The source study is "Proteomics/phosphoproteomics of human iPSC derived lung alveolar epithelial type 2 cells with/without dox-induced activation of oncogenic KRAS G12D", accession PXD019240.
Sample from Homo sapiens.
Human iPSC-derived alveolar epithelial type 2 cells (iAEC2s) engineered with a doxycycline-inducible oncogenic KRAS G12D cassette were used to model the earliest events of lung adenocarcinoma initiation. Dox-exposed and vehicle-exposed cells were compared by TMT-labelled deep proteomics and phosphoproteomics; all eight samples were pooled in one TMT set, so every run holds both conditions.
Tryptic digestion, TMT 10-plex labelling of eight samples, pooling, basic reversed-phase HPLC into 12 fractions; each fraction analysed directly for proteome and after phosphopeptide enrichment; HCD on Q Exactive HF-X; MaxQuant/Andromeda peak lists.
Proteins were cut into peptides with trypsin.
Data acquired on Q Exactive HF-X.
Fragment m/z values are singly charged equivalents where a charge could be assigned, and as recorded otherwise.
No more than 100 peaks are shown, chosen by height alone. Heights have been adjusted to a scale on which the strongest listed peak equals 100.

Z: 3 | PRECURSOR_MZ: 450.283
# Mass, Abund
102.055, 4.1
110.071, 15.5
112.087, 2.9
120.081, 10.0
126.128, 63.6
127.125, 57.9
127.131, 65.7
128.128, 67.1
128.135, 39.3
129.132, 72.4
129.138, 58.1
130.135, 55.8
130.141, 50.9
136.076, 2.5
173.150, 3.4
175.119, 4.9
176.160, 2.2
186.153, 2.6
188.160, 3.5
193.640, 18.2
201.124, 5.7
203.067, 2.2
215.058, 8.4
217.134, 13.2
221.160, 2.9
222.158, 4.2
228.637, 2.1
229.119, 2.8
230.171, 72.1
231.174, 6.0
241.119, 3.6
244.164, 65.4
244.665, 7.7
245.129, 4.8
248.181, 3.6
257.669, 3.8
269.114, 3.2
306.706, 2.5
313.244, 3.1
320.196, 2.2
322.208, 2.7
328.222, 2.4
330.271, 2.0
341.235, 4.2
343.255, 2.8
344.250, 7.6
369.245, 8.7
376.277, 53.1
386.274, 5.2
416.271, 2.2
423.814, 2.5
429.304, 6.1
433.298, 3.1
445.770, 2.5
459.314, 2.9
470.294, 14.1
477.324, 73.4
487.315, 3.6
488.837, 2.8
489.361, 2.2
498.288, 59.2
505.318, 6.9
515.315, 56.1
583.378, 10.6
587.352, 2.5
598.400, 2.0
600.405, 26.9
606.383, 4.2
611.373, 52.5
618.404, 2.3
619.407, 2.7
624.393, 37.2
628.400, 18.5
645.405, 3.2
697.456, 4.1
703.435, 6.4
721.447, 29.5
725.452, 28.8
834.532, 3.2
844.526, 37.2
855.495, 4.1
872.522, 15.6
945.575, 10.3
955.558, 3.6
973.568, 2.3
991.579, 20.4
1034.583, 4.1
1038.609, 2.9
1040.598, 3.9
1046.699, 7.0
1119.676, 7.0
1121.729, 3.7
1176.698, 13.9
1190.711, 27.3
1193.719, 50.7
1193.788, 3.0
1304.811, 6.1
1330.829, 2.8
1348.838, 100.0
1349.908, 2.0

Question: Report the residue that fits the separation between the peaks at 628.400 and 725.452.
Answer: The residue matching the gap of 97.052 is proline (P), residue mass 97.053.

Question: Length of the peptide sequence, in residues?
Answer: Length: 7 residues.

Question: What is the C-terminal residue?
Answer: Lysine, written K.

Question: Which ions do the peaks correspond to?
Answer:
* 376.277 = y1 +K[+229.1629]
* 477.324 = y2 +T
* 624.393 = y3 +F
* 721.447 = y4 +P
* 834.532 = y5 +L
* 386.274 = b1 +[+229.1629]-R
* 193.640 = b1 2+
* 515.315 = b2 +E
* 628.400 = b3 +L
* 725.452 = b4 +P
* 872.522 = b5 +F
* 973.568 = b6 +T
* 459.314 = y2-H2O
* 606.383 = y3-H2O
* 703.435 = y4-H2O
* 498.288 = b2-NH3
* 611.373 = b3-NH3
* 855.495 = b5-NH3
* 955.558 = b6-H2O
* 600.405 = a3
* 697.456 = a4
* 844.526 = a5
* 945.575 = a6
* 1348.838 = prec
* 217.134 = int PF-CO
* 245.129 = int PF
* 102.055 = immonium E
* 112.087 = immonium R-NH3
* 120.081 = immonium F
* 230.171 = cleaved tag
* 126.128 = reporter ion
* 127.125 = reporter ion
* 127.131 = reporter ion
* 128.128 = reporter ion
* 128.135 = reporter ion
* 129.132 = reporter ion
* 129.138 = reporter ion
* 130.135 = reporter ion
* 130.141 = reporter ion
* 231.174 = cleaved tag M+1

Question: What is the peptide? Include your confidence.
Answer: [+229.1629]-RELPFTK[+229.1629]
Conf.: very high, 99%

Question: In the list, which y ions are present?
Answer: y1, y2, y3, y4 and y5.